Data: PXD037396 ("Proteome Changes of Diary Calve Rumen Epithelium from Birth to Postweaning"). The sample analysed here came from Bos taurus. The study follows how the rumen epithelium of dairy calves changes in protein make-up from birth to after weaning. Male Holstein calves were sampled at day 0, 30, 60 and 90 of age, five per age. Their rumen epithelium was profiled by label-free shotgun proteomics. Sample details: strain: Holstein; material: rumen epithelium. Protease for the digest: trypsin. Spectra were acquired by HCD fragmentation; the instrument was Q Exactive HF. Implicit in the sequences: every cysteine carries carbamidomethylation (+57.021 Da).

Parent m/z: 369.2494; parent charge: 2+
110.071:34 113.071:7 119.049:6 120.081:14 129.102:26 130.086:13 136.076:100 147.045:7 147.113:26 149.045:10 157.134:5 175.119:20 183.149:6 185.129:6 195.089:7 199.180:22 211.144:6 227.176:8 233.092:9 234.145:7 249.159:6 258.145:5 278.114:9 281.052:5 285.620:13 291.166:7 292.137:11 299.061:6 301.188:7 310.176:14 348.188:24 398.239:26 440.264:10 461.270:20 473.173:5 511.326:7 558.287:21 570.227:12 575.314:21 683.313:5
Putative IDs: {"IILPPGK": "95%"}
Mods: none; Molecular formula: C36H64N8O8; Mass error: -0.6 ppm; Matched intensity: 23%; Backbone bonds with an ion: 4 of 6; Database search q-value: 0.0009; Order not shown by the fragments: P5-G6
Fragment assignments: y1-18 129.102 | y1-17 130.086 | y1 147.113 | a2 199.180 | b2 227.176 | y3 301.188 | y4 398.239 | y5 511.326